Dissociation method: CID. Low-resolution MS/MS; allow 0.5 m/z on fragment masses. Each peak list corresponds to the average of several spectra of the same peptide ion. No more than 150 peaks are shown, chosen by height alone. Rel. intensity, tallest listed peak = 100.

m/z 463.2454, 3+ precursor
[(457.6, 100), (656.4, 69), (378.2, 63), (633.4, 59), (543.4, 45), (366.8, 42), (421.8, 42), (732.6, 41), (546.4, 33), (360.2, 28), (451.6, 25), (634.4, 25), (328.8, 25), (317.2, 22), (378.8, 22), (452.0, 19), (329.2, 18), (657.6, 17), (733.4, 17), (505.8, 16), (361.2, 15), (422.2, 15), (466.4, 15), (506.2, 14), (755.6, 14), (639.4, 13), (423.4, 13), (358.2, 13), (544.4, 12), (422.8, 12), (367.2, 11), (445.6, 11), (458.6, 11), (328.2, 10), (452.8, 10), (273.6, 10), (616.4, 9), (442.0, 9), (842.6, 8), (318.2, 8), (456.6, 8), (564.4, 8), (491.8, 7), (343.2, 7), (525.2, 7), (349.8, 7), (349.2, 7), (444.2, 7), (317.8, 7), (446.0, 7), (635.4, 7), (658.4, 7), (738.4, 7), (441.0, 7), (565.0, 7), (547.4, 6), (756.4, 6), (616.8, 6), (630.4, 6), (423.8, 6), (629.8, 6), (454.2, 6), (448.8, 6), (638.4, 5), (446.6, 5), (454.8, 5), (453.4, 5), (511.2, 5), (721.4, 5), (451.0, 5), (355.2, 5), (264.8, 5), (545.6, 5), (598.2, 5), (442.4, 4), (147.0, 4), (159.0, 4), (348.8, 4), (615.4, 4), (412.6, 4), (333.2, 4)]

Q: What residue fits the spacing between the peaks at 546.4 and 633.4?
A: The gap comes to 87.0. The residue that fits is serine (S), residue mass 87.0.

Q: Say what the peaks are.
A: y3 +VNK = 360.2, y4 +W = 546.4, y5 +S = 633.4, y5^2 = 317.2, y6 +V = 732.6, y6^2 = 366.8, b3 +VND = 329.2, b4 +D = 444.2, b5 +V = 543.4, b6 +I = 656.4, b6^2 = 328.8, b7 +V = 755.6, b7^2 = 378.2, b8 +S = 842.6, b8^2 = 421.8, y5-H2O = 615.4, y5-NH3 = 616.4, b9-H2O^2 = 505.8, prec-H2O^3 = 457.6, b5 isotope = 544.4, y4 isotope = 547.4, y5 isotope = 634.4, b6 isotope = 657.6, y6 isotope = 733.4, b7 isotope = 756.4

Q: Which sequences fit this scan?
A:
1. VNDDVIVSWVNK, 0.99

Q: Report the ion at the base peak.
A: The peak at m/z 457.6 is prec-H2O^3: the whole peptide after loss of water.

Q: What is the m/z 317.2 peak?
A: The peak at m/z 317.2 is assigned to y5^2, which represents the last 5 residues (SWVNK), charge 2+.